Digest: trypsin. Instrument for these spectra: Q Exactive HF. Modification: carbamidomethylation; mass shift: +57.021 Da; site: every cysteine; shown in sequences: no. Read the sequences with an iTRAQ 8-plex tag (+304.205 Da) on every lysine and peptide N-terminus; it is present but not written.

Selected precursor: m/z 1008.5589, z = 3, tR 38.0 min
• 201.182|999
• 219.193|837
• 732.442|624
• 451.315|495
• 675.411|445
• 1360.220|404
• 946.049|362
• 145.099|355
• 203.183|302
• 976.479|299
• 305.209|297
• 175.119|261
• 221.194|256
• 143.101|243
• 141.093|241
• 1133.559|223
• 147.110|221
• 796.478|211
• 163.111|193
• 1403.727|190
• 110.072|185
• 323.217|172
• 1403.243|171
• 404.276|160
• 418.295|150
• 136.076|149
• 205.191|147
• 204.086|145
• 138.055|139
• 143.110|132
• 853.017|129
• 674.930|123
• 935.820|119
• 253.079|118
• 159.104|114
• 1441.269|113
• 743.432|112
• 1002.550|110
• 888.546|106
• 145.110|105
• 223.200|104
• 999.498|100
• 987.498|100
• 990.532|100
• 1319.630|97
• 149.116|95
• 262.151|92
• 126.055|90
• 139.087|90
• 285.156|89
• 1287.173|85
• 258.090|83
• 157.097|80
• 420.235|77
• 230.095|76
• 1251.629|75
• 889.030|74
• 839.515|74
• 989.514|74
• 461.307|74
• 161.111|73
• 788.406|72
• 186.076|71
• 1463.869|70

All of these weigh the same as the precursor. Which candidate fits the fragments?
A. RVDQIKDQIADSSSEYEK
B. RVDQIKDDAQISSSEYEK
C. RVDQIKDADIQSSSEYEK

A = RVDQIKDQIADSSSEYEK.

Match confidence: 90%
Peak identities: y1+ (451.32), y3+ (743.43), y7+ (1133.56), y9+ (1319.63), b1+ (461.31), b3+ (675.41), b6++ (674.93), b7+ (1463.87), b7++ (732.44), b8++ (796.48), b9++ (853.02), b10++ (888.55), b11++ (946.05), b17++ (1287.17), precursor-H2O+++ (1002.55), imm(Y) (136.08)